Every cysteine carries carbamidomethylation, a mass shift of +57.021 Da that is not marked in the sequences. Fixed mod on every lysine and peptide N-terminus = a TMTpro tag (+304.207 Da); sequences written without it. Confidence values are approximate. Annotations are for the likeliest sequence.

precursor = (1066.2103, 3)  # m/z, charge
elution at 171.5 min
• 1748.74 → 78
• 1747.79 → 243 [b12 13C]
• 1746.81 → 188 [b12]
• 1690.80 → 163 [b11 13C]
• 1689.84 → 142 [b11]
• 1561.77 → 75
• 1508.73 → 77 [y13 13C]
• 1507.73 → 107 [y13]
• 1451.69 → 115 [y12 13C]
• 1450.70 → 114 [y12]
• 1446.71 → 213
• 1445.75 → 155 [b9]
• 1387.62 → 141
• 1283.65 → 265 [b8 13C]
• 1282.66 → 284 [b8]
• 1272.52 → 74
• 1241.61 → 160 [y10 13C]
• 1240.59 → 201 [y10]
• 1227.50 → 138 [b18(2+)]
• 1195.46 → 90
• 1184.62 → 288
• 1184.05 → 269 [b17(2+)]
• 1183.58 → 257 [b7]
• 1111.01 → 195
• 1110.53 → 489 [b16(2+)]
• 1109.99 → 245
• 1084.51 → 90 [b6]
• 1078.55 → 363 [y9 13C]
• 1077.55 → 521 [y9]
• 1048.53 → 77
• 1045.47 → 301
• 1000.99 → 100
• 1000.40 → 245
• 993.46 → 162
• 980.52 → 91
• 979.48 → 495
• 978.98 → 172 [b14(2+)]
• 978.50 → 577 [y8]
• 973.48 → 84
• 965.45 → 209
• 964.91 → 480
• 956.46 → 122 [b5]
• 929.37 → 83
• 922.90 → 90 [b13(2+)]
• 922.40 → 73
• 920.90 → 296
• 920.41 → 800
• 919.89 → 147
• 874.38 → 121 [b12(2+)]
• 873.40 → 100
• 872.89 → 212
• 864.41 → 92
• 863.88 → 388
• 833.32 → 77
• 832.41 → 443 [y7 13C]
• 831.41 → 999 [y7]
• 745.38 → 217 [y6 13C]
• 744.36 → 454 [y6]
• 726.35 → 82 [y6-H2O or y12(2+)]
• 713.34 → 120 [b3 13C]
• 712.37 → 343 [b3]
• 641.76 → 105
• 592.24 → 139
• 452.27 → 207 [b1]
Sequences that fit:
#1 FPYPFQVVYDEGPLYVFSPTEELR (confidence 99%)
Mods: only the fixed ones; Molecular formula: C148[13C]7H219N29[15N]2O42; Precursor error: -1.2 ppm; Intensity explained: 57%; Cleavages seen: 15 of 23; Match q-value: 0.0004; From protein: Tyrosine-protein kinase BTK (BTK, Q06187); Species: Homo sapiens; Stretches of unproven order: P2-Y3, P4-F5, D10-E11, P19-R24

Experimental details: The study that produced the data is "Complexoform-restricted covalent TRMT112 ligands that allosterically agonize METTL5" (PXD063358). Species: Homo sapiens. Sample details: strain: Ramos; material: cells; extract: streptavidin enrichment of probe-labelled proteins (protein-directed ABPP); method: TMT multiplex, MS3, Orbitrap; multiplexed conditions: DMSO or competitors FWG-1A, FWG-1B, FWG-2A, FWG-2B (50 µM, 3 h) followed by alkyne probes FWG-3A, FWG-3B, FWG-4A, FWG-4B (10 µM, 1 h); fraction: 10. Peptides were produced with trypsin as the protease. The technique used to fragment the peptides was CID. Fragment m/z values are accurate only to about 0.5.